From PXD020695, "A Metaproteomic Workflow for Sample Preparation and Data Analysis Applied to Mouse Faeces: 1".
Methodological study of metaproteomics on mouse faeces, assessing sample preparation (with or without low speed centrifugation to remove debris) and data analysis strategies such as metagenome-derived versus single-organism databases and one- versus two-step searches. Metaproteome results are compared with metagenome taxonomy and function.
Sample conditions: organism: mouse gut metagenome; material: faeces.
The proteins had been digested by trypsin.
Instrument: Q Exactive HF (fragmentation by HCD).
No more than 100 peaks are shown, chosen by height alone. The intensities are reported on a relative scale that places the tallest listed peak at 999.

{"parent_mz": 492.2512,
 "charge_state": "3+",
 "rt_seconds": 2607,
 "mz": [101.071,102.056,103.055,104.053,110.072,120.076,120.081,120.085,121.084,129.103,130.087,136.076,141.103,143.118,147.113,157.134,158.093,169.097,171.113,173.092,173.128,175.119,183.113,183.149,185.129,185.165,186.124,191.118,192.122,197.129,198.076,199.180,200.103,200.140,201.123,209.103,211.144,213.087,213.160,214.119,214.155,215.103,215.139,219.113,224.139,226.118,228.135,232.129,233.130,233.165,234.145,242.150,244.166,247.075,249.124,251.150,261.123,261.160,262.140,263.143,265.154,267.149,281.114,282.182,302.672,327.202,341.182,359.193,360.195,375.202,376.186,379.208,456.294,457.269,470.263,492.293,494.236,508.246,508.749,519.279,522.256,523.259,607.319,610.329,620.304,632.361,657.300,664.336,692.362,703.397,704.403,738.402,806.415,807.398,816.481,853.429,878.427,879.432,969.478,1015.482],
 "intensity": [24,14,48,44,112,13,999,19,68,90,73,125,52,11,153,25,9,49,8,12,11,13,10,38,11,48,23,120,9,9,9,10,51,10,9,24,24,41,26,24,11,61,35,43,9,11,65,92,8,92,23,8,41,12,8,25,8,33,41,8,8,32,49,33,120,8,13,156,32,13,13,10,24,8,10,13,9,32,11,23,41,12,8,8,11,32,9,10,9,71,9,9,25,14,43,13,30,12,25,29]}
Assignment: FAQLHADGIYPDK
Confidence: 0.99
Modified residues: none
Elemental formula: C68H99N17O20
Matched intensity: 60%
Bonds covered: 9 of 12
Stretches of unproven order: Q3-L4, A6-D7, G8-I9
What each peak is:
Imm-Q	101.071
Imm-H	110.072
Imm-F	120.081
Imm-F 13C	121.084
y1-18	129.103
y1-17	130.087
Imm-Y	136.076
internal GI-28	143.118
y1	147.113
internal GI	171.113
a2	191.118
a2 13C	192.122
internal AQ	200.103
internal HA	209.103
internal PD	213.087
internal QL-28	214.155
b2	219.113
internal YP-28	233.130
internal QL	242.150
internal LH	251.150
internal YP	261.123
y2	262.140
y2 13C	263.143
y3-18	341.182
y3	359.193
y3 13C	360.195
internal QLH	379.208
y9^2	508.246
y9^2 13C	508.749
y4	522.256
y4 13C	523.259
y11-17^2	620.304
y12^2	664.336
y6	692.362
y8	878.427
y8 13C	879.432
y9	1015.482